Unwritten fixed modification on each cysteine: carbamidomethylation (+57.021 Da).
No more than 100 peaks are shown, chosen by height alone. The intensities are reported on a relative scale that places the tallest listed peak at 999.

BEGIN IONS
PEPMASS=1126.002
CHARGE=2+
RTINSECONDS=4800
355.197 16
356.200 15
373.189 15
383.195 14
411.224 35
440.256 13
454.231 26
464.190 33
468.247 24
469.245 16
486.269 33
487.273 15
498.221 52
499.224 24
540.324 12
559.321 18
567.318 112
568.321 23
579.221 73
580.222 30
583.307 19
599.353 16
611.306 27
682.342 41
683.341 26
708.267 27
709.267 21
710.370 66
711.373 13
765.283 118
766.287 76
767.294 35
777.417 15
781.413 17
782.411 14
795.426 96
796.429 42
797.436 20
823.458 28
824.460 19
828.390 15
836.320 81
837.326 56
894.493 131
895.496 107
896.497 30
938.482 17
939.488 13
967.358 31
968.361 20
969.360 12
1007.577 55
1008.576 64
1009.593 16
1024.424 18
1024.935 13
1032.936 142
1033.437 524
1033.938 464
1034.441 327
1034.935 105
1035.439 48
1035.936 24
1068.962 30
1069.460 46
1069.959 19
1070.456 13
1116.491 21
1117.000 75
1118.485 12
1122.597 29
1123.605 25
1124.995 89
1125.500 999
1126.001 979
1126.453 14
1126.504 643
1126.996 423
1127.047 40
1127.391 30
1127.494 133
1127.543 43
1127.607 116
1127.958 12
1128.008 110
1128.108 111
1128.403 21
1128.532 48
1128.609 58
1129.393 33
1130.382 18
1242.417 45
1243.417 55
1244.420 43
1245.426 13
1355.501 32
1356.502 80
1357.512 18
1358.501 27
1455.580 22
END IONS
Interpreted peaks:
internal PEGV 383.195
b4 411.224
y3 464.190
b5 468.247
internal PEGVD 498.221
internal PEGVD isotope 499.224
b6 567.318
b6 isotope 568.321
y4 579.221
y4 isotope 580.222
internal PEGVDL 611.306
b7 682.342
b7 isotope 683.341
b8-H2O 777.417
b8 795.426
b8 isotope 796.429
b8 2nd isotope 797.436
b9 894.493
b9 isotope 895.496
b9 2nd isotope 896.497
b10 1007.577
b10 isotope 1008.576
y19++ 1069.460
y19++ isotope 1069.959
y19++ 2nd isotope 1070.456
precursor-H2O++ 1117.000
b11 1122.597
b11 isotope 1123.605
y9 1129.393
Proposed peptide: IAPEGVDLVLDCM[Oxidation]AGDDCER 0.90
Elemental formula: C90H147N25O36S3
Explained intensity: 16%
Cleavages seen: 11 of 19
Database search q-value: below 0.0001
Measured neutral mass: 2249.989 Da

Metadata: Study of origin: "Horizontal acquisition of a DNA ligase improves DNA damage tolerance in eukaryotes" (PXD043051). Species of origin: Adineta vaga. The sample: material: whole animal soluble protein extract. Enzyme used for proteolysis: trypsin. Mass spectrometer used: timsTOF Pro.